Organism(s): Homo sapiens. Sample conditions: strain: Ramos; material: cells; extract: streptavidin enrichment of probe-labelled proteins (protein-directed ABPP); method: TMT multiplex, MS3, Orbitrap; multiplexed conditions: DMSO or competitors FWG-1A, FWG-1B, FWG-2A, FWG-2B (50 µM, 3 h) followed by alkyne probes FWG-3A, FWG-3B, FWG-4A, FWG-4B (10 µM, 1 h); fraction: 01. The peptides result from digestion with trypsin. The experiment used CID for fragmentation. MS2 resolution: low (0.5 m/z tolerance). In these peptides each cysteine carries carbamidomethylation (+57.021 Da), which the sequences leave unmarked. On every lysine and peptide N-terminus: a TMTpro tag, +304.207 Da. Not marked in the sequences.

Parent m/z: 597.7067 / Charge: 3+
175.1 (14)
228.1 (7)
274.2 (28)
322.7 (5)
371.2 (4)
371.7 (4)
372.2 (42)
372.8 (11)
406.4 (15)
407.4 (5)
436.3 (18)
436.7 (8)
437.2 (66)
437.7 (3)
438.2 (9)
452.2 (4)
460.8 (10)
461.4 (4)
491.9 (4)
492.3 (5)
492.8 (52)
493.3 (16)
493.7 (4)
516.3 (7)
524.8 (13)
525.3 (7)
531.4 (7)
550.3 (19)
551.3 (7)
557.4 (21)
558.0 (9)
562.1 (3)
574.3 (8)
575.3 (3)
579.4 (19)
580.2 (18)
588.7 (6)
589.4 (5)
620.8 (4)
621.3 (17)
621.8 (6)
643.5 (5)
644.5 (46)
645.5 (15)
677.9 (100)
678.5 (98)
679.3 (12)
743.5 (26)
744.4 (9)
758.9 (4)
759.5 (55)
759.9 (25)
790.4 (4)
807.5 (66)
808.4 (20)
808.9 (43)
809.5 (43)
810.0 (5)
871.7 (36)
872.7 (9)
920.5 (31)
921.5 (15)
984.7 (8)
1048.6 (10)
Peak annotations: 175.1 -> y1 +R, 274.2 -> y2 +V, 437.2 -> y3 +Y, 550.3 -> y4 +L, 678.5 -> y5 +Q, 807.5 -> y6 +E, 920.5 -> y7 +I, 460.8 -> y7 2+, 1048.6 -> y8 +Q, 524.8 -> y8 2+, 574.3 -> y9 2+ +V, 531.4 -> b2 +LI, 644.5 -> b3 +L, 743.5 -> b4 +V, 871.7 -> b5 +Q, 436.3 -> b5 2+, 984.7 -> b6 +I, 492.8 -> b6 2+, 557.4 -> b7 2+ +E, 621.3 -> b8 2+ +Q, 677.9 -> b9 2+ +L, 759.5 -> b10 2+ +Y, 808.9 -> b11 2+ +V, 790.4 -> y6-NH3, 551.3 -> y4 isotope, 645.5 -> b3 isotope, 679.3 -> y5 isotope, 744.4 -> b4 isotope, 808.4 -> y6 isotope, 872.7 -> b5 isotope, 921.5 -> y7 isotope
Candidates, best first:
1. LILVQIEQLYVR	99%
Modified residues: only the fixed ones | Chemical formula: C78[13C]7H144N18[15N]2O21 | Mass error: -0.4 ppm | Backbone bonds with an ion: 10 of 11 | Protein: Interferon regulatory factor 8 (IRF8, Q02556)